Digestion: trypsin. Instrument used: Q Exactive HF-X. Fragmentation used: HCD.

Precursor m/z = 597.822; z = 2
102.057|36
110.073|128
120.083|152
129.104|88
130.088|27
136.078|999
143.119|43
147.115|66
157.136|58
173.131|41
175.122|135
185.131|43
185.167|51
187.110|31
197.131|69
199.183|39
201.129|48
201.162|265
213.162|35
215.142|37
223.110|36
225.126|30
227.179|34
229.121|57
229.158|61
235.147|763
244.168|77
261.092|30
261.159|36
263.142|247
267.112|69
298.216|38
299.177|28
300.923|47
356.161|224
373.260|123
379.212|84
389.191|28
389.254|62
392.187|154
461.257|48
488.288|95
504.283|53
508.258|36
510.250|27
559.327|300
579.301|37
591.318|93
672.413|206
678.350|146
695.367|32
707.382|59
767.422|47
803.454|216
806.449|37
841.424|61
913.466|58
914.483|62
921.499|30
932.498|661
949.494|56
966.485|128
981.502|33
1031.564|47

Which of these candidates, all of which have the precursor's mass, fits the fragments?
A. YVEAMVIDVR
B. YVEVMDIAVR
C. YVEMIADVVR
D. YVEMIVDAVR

C

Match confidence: 99%
Interpreted peaks: 102.057: imm. E | 136.078: imm. Y | 157.136: IA-CO internal | 175.122: y1 | 185.131: IA internal | 229.121: VE internal | 235.147: a2 | 261.092: EM internal | 263.142: b2 | 373.260: y3 | 392.187: b3 | 488.288: y4 | 559.327: y5 | 672.413: y6 | 803.454: y7 | 914.483: y8-H2O | 932.498: y8 | 1031.564: y9